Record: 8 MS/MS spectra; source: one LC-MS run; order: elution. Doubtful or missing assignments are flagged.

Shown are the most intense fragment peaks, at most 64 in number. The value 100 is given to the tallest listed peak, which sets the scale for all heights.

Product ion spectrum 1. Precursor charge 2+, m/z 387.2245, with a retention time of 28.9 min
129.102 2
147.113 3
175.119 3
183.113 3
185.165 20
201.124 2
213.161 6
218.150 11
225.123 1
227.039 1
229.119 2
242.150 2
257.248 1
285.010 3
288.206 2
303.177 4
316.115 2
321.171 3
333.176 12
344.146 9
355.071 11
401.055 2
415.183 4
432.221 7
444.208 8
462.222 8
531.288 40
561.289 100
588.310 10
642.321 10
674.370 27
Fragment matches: [(147.11, "y1 +K"), (218.15, "y2 +A"), (333.18, "y3 +D"), (462.22, "y4 +E"), (561.29, "y5 +V"), (674.37, "y6 +I"), (213.16, "b2 +VI"), (129.10, "y1-H2O"), (201.12, "y2-NH3"), (444.21, "y4-H2O"), (185.17, "a2"), (229.12, "VE internal"), (316.12, "EDA internal"), (344.15, "VED internal"), (415.18, "VEDA internal")]
Possible sequences:
1) VIVEDAK (99%)
Chemical formula: C34H60N8O12

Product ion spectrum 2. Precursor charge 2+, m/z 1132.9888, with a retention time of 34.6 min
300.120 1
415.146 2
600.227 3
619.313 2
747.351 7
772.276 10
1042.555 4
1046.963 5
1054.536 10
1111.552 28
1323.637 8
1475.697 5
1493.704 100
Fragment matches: [(619.31, "y6"), (1054.54, "y11"), (1111.55, "y12 +G"), (1323.64, "y14 +PD"), (1493.70, "y16 +P[Oxidation]G"), (747.35, "y16++"), (1046.96, "y22++"), (772.28, "b8"), (1475.70, "y16-H2O"), (300.12, "P[Oxidation]GE internal"), (415.15, "DP[Oxidation]GE internal"), (600.23, "P[Oxidation]GEDGQ internal")]
Possible sequences:
1) GDP[Oxidation]GEDGQP[Oxidation]GPDGPP[Oxidation]GPAGTTGQR (35%)

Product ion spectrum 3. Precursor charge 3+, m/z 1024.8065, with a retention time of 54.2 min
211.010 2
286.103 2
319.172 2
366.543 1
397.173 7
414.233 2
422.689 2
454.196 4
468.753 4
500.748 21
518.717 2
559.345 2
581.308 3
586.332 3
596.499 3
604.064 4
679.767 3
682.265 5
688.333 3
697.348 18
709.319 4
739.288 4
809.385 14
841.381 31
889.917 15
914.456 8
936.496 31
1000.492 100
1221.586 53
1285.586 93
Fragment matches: [(319.17, "y3 +GSR"), (586.33, "y6 +GPI"), (1000.49, "y10"), (500.75, "y10++"), (1285.59, "y13 +P[Oxidation]GD"), (841.38, "y17++"), (581.31, "b6"), (936.50, "y10-CH4SO"), (1221.59, "y13-CH4SO"), (809.39, "y17-CH4SO++"), (286.10, "P[Oxidation]GD internal"), (397.17, "PP[Oxidation]GE internal")]
Possible sequences:
1) GPQGLQGQQGGAGPTGPP[Oxidation]GEP[Oxidation]GDP[Oxidation]GPM[Oxidation]GPIGSR (25%)
2) GPQGLQGQQGGAGPTGPP[Oxidation]GEP[Oxidation]GDP[Oxidation]GP[Oxidation]MGPIGSR (10%)
The peaks do not settle the modification site.

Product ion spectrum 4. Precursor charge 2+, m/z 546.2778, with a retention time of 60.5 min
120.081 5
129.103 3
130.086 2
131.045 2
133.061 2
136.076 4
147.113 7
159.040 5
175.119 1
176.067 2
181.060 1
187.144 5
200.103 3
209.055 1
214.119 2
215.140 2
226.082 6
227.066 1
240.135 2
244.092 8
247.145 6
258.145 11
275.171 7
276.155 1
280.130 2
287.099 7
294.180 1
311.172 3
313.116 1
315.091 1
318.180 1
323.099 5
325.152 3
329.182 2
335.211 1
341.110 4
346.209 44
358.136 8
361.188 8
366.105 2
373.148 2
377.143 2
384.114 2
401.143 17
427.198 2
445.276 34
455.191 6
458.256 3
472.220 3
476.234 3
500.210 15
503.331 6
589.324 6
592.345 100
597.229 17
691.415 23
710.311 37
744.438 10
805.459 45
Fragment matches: [(147.11, "y1 +K"), (275.17, "y2 +Q"), (346.21, "y3 +A"), (445.28, "y4 +V"), (592.35, "y5 +F"), (691.42, "y6 +V"), (805.46, "y7 +N"), (159.04, "b1 +[Carbamyl]-D"), (287.10, "b2 +Q"), (401.14, "b3 +N"), (500.21, "b4 +V"), (129.10, "y1-H2O"), (130.09, "y1-NH3"), (258.15, "y2-NH3"), (329.18, "y3-NH3"), (384.11, "b3-NH3"), (131.05, "a1"), (373.15, "a3"), (200.10, "AQ internal"), (214.12, "NV internal"), (247.15, "VF internal"), (318.18, "FVA internal"), (361.19, "NVF internal"), (120.08, "imm F")]
Possible sequences:
1) [Carbamyl]-DQNVFVAQK (90%)
Chemical formula: C47H74N14O16

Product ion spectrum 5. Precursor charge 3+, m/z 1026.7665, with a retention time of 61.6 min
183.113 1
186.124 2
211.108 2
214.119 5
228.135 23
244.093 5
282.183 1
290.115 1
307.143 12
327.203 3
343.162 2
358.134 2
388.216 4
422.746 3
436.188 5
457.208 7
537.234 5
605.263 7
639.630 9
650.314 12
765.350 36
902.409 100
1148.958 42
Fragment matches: [(307.14, "y2 +C[Carbamidomethyl]K"), (436.19, "y3 +E"), (537.23, "y4 +T"), (650.31, "y5 +L"), (765.35, "y6 +N[Deamidated]"), (902.41, "y7 +H"), (228.14, "b2 +LN"), (327.20, "b3 +V"), (290.12, "y2-NH3"), (211.11, "b2-NH3"), (186.12, "NV-CO internal"), (214.12, "NV internal"), (244.09, "NE internal"), (343.16, "VNE internal"), (358.13, "NEN internal"), (457.21, "NVNE internal")]
Possible sequences:
1) LNVNENVEC[Carbamidomethyl]GNNTC[Carbamidomethyl]TNNEVHN[Deamidated]LTEC[Carbamidomethyl]K at M+1 (60%)
2) LNVNEN[Deamidated]VEC[Carbamidomethyl]GNNTC[Carbamidomethyl]TNNEVHNLTEC[Carbamidomethyl]K at M+1 (5%)
3) LNVN[Deamidated]ENVEC[Carbamidomethyl]GNNTC[Carbamidomethyl]TNNEVHNLTEC[Carbamidomethyl]K at M+1 (5%)

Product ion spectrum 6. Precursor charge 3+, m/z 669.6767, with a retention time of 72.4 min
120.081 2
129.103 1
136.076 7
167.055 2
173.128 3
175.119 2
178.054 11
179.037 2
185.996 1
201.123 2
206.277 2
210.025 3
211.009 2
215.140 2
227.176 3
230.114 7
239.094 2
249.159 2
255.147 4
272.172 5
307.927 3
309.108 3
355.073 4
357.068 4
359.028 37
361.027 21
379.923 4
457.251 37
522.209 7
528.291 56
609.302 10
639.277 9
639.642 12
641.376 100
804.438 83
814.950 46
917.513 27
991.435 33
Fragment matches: [(175.12, "y1 +R"), (272.17, "y2 +P"), (457.25, "y4 +GQ"), (528.29, "y5 +A"), (641.38, "y6 +I"), (804.44, "y7 +Y"), (917.51, "y8 +L"), (201.12, "b2 +TV"), (991.44, "b11"), (255.15, "y2-NH3"), (173.13, "a2"), (136.08, "imm Y")]
Possible sequences:
1) TVNSATASSGDVLYIAGQPR (90%)
Chemical formula: C85H139N25O31

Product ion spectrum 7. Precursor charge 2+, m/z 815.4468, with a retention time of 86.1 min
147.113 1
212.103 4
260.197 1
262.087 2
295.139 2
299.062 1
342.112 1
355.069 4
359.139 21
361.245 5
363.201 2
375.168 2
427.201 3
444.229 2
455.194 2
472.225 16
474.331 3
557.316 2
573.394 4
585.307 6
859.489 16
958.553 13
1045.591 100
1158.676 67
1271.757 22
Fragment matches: [(147.11, "y1 +K"), (260.20, "y2 +I"), (361.25, "y3 +T"), (474.33, "y4 +I"), (573.39, "y5 +V"), (859.49, "y8 +NGD"), (958.55, "y9 +V"), (1045.59, "y10 +S"), (1158.68, "y11 +I"), (1271.76, "y12 +I"), (212.10, "b2 +PN"), (359.14, "b3 +M[Oxidation]"), (472.23, "b4 +I"), (585.31, "b5 +I"), (295.14, "b3-CH4SO"), (342.11, "b3-NH3"), (455.19, "b4-NH3"), (444.23, "a4"), (557.32, "a5"), (262.09, "NM[Oxidation] internal"), (375.17, "NM[Oxidation]I internal")]
Possible sequences:
1) PNM[Oxidation]IISVNGDVITIK (90%)
2) P[Oxidation]NMIISVNGDVITIK (5%)
The peaks do not settle the modification site.
Chemical formula: C71H124N18O23S

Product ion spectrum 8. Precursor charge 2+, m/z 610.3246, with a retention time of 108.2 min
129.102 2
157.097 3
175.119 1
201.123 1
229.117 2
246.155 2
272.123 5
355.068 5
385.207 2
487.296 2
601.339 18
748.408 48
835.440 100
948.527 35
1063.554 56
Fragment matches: [(175.12, "y1 +R"), (835.44, "y7"), (948.53, "y8 +I"), (1063.55, "y9 +D"), (157.10, "b1 +[Carbamyl]-L"), (272.12, "b2 +D"), (385.21, "b3 +I"), (129.10, "a1"), (201.12, "DI-CO internal"), (229.12, "DI internal")]
Possible sequences:
1) [Carbamyl]-LDIMKTATQR (40%)

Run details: The sample derives from Homo sapiens. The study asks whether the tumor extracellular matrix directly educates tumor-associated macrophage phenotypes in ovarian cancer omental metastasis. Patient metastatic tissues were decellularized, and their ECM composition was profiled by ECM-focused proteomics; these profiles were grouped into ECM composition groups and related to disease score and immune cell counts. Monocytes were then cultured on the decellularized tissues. Sample conditions: clinical group: ovarian cancer metastasis; extract: ECM enrichment, urea solubilization, trypsin digest. The proteins had been digested by trypsin. Instrument used: Q Exactive.